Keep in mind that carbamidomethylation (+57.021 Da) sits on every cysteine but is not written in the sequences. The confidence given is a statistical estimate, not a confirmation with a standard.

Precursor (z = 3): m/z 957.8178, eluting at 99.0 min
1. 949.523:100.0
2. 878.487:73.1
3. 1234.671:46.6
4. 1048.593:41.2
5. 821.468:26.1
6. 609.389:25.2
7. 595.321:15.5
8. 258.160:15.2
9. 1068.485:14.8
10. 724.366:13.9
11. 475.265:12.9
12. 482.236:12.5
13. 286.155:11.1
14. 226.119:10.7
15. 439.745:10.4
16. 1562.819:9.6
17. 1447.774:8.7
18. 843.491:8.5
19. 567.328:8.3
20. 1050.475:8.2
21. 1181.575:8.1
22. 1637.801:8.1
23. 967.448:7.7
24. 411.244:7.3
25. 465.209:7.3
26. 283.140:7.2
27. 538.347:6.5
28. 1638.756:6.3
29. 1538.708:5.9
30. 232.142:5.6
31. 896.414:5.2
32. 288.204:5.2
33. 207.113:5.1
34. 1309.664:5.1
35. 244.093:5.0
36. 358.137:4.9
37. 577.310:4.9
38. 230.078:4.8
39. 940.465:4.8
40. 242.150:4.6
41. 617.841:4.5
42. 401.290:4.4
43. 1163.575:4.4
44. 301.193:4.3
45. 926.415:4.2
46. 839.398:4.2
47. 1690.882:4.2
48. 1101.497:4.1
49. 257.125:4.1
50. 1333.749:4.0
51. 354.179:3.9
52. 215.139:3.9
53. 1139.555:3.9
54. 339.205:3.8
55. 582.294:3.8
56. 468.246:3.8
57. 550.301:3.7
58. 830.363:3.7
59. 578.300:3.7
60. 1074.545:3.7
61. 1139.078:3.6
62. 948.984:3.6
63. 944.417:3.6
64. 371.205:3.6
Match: AGAGPQIEN(deam)GATLQDGGVWVAGPDAHLLR
Estimated confidence: 0.98
Modified residues: deamidation on N9
Formula: C125H195N37O41
Theoretical neutral mass: 2870.4311 Da
Error: +0.2 ppm
Explained intensity: 89%
Cleavages seen: 22 of 28
Neutral mass: 2870.432 Da
Order taken from the database: A1-G4, P23-D24, L28-R29
Interpreted peaks:
mz,ion
288.204,y2
401.290,y3
538.347,y4
609.389,y5
821.468,y7
878.487,y8
439.745,y8++
949.523,y9
475.265,y9++
1048.593,y10
1234.671,y11
617.841,y11++
1333.749,y12
1447.774,y14
1562.819,y15
1690.882,y16
1074.545,y21++
1139.078,y22++
257.125,b4
354.179,b5
482.236,b6
595.321,b7
724.366,b8
839.398,b9
896.414,b10
967.448,b11
1068.485,b12
1181.575,b13
1309.664,b14
1538.708,b17
1637.801,b18
465.209,b6-NH3
577.310,b7-H2O
578.300,b7-NH3
1050.475,b12-H2O
1163.575,b13-H2O
567.328,a7
215.139,int(TL)
226.119,int(PQ)
230.078,int(DGG)
242.150,int(QI)
244.093,int(QD)
258.160,int(VW-CO)
283.140,int(GPQ)
286.155,int(VW)
339.205,int(PQI)
358.137,int(QDGG)
468.246,int(PQIE)

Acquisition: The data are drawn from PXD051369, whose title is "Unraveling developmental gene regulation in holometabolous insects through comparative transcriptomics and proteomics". The sample comes from Bombyx mori. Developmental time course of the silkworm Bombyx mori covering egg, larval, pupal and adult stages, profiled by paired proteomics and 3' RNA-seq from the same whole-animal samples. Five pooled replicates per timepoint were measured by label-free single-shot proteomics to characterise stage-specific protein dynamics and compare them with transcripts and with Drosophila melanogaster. Cleavage enzyme: trypsin. MS instrument: Orbitrap Exploris 480 | fragmentation: HCD.